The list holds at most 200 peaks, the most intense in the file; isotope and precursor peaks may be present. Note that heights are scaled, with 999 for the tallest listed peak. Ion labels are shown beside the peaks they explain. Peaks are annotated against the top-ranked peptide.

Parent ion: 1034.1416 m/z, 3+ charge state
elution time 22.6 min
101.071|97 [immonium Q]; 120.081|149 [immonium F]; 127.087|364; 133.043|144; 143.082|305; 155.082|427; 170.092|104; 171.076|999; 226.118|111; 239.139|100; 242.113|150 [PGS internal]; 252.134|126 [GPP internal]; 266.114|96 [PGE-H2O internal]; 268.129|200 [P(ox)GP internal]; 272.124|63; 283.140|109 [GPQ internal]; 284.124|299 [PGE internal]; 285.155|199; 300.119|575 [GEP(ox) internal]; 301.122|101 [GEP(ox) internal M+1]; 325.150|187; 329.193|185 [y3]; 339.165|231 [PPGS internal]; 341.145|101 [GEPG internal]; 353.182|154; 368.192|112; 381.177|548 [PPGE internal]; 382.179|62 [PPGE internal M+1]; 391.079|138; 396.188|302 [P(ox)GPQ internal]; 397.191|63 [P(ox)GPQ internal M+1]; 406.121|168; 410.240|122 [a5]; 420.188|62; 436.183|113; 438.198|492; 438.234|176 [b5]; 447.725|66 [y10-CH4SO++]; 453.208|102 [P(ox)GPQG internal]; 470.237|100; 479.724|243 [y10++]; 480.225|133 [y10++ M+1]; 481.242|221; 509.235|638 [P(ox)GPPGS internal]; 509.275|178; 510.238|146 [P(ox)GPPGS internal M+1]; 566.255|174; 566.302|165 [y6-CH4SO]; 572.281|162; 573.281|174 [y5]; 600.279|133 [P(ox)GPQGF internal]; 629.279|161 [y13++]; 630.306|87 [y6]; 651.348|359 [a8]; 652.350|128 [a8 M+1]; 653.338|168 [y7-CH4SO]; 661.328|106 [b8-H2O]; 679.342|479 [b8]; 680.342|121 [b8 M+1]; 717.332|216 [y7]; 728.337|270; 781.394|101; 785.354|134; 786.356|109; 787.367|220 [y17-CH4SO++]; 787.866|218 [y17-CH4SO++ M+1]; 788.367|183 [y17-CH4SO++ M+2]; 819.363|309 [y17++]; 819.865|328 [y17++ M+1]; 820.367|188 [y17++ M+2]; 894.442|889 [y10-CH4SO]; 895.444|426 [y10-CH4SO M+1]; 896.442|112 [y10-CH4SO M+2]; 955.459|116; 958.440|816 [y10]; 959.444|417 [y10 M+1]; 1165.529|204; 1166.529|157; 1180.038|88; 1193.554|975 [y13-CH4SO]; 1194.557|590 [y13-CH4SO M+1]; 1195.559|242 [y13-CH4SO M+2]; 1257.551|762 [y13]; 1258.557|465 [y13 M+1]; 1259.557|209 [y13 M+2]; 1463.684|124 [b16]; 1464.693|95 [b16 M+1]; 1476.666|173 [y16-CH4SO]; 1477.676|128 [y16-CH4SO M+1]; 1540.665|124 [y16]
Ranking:
- GIP(ox)GPPGSP(ox)GPQGFQGPPGEP(ox)GEPGSSGPM(ox)GPR - 20%
- GIP(ox)GPPGSP(ox)GPQGFQGPPGEP(ox)GEPGSSGP(ox)MGPR - 10%
- something unlisted - 70%
The doubt is over which residue is modified.

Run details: Digestion protease: trypsin. Acquisition was done on Q Exactive.